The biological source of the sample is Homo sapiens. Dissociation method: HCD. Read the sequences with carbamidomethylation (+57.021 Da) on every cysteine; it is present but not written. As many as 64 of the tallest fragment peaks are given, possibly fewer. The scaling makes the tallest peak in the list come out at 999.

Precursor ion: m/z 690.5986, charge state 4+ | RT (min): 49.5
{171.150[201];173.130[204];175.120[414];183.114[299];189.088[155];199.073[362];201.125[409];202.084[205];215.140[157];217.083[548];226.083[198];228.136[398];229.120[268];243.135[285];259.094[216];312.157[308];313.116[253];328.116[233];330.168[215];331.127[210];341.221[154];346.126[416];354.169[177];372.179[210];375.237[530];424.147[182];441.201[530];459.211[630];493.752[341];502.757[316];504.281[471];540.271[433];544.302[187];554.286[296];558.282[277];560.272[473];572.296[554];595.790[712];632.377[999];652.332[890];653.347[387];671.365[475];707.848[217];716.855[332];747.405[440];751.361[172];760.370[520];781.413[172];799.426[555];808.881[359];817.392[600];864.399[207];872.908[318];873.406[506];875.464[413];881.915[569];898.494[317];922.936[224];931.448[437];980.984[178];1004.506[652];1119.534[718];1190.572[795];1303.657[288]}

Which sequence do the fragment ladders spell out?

Precursor m/z 690.5986, charge 4+, neutral mass 2758.365 Da.

Here is the y series, read from the C-terminus and starting from water plus a proton (19.018):
y1 175.120: +156.102 = R
y3 375.237: +200.117 = a gap that may be L/I + S, or T + V (this step gives no order)
y4 504.281: +129.044 = E
y5 632.377: +128.096 = K
y6 747.405: +115.028 = D
y7 875.464: +128.059 = Q
y8 1004.506: +129.042 = E
y9 1119.534: +115.028 = D
y10 1190.572: +71.038 = A
y11 1303.657: +113.085 = L/I
Last y -> MH+ (whole peptide): 1455.72 = an unresolved gap

Stepping through the b ions from the N-terminus, beginning from a proton (1.007):
b2 201.125: +200.118 = a gap that may be L/I + S, or T + V (this step gives no order)
b3 330.168: +129.043 = E
b4 459.211: +129.043 = E
b5 572.296: +113.085 = L/I
b6 671.365: +99.069 = V
b7 799.426: +128.061 = Q
b8 898.494: +99.068 = V

The complement of y 1303.657 lies 558.23 from b 898.494: an unresolved gap

Result: [200.118]EELVQV[558.23]LADEQDKE[200.117]R, incomplete where a mass is shown. Read L as L or I.

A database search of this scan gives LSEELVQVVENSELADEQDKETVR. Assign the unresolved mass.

LS accounts for the 200.118 gap (calc. 200.116).
VENSE accounts for the 558.23 gap (calc. 558.229).
TV accounts for the 200.117 gap (calc. 200.116).
Calculated mass 2758.351 Da; observed 2758.365 Da.

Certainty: 99%
Peak annotations: y1 (175.120), y3 (375.237), y4 (504.281), y5 (632.377), y6 (747.405), y7 (875.464), y8 (1004.506), y8 2+ (502.757), y9 (1119.534), y9 2+ (560.272), y10 (1190.572), y10 2+ (595.790), y11 (1303.657), y11 2+ (652.332), y12 2+ (716.855), y13 2+ (760.370), y14 2+ (817.392), y15 2+ (881.915), y16 2+ (931.448), y17 2+ (980.984), b2 (201.125), b3 (330.168), b4 (459.211), b5 (572.296), b6 (671.365), b7 (799.426), b8 (898.494), y8-H2O 2+ (493.752), y12-H2O 2+ (707.848), y13-H2O 2+ (751.361), y14-NH3 2+ (808.881), y15-H2O 2+ (872.908), y15-NH3 2+ (873.406), y16-NH3 2+ (922.936), b2-H2O (183.114), b3-H2O (312.157), b4-H2O (441.201), b5-H2O (554.286), b7-H2O (781.413), a2 (173.130), a5 (544.302), internal-SE-CO (189.088), internal-SE-H2O (199.073), internal-NS (202.084), internal-EL-CO (215.140), internal-SE (217.083), internal-VQ (228.136), internal-VE (229.120), internal-EL (243.135), internal-EE (259.094), internal-ENS-H2O (313.116), internal-SEE-H2O (328.116), internal-ENS (331.127), internal-LVQ (341.221), internal-SEE (346.126), internal-EEL-H2O (354.169), internal-EEL (372.179)